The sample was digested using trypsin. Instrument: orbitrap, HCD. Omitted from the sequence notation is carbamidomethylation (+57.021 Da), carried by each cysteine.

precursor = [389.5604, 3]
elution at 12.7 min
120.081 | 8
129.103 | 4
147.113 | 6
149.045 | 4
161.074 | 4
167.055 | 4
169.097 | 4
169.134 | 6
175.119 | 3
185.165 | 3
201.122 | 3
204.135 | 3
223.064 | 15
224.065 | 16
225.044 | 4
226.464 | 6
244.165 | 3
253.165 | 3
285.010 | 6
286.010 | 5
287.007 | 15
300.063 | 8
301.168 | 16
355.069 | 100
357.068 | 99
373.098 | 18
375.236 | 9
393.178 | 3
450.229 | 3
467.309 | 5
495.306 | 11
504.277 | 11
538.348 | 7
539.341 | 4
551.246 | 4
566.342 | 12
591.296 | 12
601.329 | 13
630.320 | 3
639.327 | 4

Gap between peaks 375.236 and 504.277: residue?
The residue mass of glutamate (E) is 129.043, which matches the gap of 129.041.

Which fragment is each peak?
y1 +R at 175.119; y3 +VT at 375.236; y4 +E at 504.277; y5 +P at 601.329; y5++ at 301.168; b5 at 495.306; b6 +A at 566.342; b2-NH3 at 253.165; a5 at 467.309; a6 at 538.348

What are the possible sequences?
IRPGAAPEVTR, 0.99

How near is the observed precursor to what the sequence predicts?
The calculated value is m/z 389.5595, and the resulting error is +2.2 ppm.